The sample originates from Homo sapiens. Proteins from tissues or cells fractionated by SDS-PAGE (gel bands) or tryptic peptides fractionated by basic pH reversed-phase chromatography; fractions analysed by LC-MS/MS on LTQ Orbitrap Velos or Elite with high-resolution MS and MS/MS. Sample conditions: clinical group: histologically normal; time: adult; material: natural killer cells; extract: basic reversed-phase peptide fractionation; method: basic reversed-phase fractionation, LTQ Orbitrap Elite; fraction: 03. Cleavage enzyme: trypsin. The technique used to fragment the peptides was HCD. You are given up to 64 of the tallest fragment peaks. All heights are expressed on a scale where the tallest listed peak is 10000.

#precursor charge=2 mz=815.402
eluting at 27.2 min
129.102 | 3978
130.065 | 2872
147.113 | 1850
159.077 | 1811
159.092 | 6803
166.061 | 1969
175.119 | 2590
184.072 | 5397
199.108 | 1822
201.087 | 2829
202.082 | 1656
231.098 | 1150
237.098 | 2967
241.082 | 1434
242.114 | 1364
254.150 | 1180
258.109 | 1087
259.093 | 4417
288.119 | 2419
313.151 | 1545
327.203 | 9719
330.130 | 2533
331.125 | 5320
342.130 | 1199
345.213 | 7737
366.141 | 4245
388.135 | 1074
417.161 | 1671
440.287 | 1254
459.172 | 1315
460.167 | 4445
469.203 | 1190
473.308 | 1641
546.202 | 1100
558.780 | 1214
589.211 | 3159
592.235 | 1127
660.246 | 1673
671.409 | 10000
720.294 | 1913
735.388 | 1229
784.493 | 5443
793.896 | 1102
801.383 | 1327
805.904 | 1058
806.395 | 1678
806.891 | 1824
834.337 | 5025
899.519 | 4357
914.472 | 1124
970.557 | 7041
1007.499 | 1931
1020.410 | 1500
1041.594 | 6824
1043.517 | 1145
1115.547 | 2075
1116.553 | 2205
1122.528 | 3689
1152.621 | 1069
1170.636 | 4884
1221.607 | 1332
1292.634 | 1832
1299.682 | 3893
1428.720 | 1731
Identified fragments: 147.113 y1 | 345.213 y3 | 473.308 y4 | 671.409 y6 | 784.493 y7 | 899.519 y8 | 970.557 y9 | 1041.594 y10 | 1170.636 y11 | 1299.682 y12 | 1428.720 y13 | 202.082 b2 | 331.125 b3 | 460.167 b4 | 589.211 b5 | 660.246 b6 | 129.102 y1-18 | 327.203 y3-18 | 1152.621 y11-18 | 184.072 b2-18 | 806.395 precursor-18^2 | 806.891 precursor-17^2 | 199.108 int PT | 201.087 int AE | 231.098 int EE-28 | 241.082 int EE-18 | 258.109 int AAD | 259.093 int EE | 330.130 int AEE | 388.135 int EEE | 440.287 int LPTK | 459.172 int AEEE
Suggested sequence: [Carbamyl]-SAEEEAADLPTKPTK
Reliability: almost certain
Mods: carbamylation on the N-terminus; Protein match: PEST proteolytic signal-containing nuclear protein (PCNP, Q8WW12); Organism: Homo sapiens; Measured neutral mass: 1628.789 Da